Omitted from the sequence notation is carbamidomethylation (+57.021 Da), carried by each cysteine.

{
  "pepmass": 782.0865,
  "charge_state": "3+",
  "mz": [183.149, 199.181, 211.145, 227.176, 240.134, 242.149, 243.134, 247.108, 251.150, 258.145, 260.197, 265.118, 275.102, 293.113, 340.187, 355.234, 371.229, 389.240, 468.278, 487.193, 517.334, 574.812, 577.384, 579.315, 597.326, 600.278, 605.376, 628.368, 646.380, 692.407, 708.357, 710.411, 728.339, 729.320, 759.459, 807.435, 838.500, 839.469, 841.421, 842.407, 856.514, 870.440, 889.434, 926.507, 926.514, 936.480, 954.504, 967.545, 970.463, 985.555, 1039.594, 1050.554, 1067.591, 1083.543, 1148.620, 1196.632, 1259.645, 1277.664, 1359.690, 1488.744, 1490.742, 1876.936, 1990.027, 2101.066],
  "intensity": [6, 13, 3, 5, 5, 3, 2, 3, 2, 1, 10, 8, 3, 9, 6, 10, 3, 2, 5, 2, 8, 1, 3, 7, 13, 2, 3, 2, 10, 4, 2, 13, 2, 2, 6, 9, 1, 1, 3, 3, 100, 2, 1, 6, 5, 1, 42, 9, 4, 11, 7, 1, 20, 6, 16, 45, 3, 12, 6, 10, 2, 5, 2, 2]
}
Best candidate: LLQLHSDFIEYEPIEKEIK (confidence 99%)
Monoisotopic mass: 2343.2362 Da
Bonds covered: 16 of 18
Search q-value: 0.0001
Source protein: Threonine--tRNA ligase (thrS, A0A060HL75)
Protein positions: 3-21
Organism: Nitrososphaera viennensis
Marked peaks:
ion	m/z
PI-CO internal	183.149
a2	199.181
PI internal	211.145
b2	227.176
EK-H2O internal	240.134
LQ internal	242.149
IE internal	243.134
LH internal	251.150
EK internal	258.145
y2	260.197
EY-CO internal	265.118
EY-H2O internal	275.102
EY internal	293.113
EPI internal	340.187
b3	355.234
y3-H2O	371.229
y3	389.240
HSDF internal	487.193
y4	517.334
y9++	574.812
a5	577.384
PIEKE internal	597.326
b5	605.376
y5-H2O	628.368
y5	646.380
b6	692.407
PIEKEI internal	710.411
y6	759.459
b7	807.435
y7-H2O	838.500
b14-NH3++	841.421
y7	856.514
y14++	870.440
a8	926.507
b8	954.504
y8-H2O	967.545
y8	985.555
a9	1039.594
b9-NH3	1050.554
b9	1067.591
y9	1148.620
b10	1196.632
y10-H2O	1259.645
y10	1277.664
b11	1359.690
b12	1488.744
y15	1876.936
y16	1990.027
y17-NH3	2101.066

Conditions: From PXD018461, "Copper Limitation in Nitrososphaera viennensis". organism=Nitrososphaera viennensis EN76. The sample: strain: EN76; material: cells; treatment: copper limitation (TETA chelator); time: 13 days; extract: TRIzol protein extract. Digested with trypsin. Instrument for these spectra: Q Exactive Plus. Charge deconvolution was applied to those fragments whose charge was readable.